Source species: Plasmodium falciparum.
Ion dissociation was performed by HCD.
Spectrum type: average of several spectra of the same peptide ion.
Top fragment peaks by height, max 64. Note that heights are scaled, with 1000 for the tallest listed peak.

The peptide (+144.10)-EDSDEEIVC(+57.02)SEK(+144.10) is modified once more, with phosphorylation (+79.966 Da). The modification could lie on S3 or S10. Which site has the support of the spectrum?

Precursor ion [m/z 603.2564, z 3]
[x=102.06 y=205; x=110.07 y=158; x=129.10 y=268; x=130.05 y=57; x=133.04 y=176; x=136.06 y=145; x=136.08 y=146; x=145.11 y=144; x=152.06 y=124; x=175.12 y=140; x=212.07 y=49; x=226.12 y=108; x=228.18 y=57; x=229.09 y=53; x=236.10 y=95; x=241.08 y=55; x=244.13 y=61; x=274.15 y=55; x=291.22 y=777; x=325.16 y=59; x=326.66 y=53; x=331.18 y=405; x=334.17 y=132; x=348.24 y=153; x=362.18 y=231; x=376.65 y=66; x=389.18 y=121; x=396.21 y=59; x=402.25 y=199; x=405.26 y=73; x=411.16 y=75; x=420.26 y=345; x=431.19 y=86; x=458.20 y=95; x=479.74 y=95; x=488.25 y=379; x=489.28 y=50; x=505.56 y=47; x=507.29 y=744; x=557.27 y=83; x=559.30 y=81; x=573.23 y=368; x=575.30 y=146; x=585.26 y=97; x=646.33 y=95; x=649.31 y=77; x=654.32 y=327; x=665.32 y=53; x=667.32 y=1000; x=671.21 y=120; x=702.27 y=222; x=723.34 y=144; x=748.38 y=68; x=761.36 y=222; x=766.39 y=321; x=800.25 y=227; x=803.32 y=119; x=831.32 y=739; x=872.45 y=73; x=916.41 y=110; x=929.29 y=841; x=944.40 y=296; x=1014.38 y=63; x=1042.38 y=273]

The modification lies on S3, hence (+144.10)-EDS(+79.97)DEEIVC(+57.02)SEK(+144.10). The site that agrees with y3 at 507.29, y4 at 667.32 and b6 at 929.29 is S3 and not S10.

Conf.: confident, 99%
What each peak is: 102.06 -> imm. E, 133.04 -> imm. C(cam), 145.11 -> cleaved tag, 274.15 -> b1, 291.22 -> y1, 325.16 -> y4-H2O 2+, 334.17 -> y4 2+, 389.18 -> b2, 402.25 -> y2-H2O, 420.26 -> y2, 458.20 -> b3-H3PO4, 489.28 -> y3-H2O, 507.29 -> y3, 573.23 -> b4-H3PO4, 649.31 -> y4-H2O, 667.32 -> y4, 671.21 -> b4, 702.27 -> b5-H3PO4, 748.38 -> y5-H2O, 766.39 -> y5, 800.25 -> b5, 831.32 -> b6-H3PO4, 929.29 -> b6, 944.40 -> b7-H3PO4, 1014.38 -> a7, 1042.38 -> b7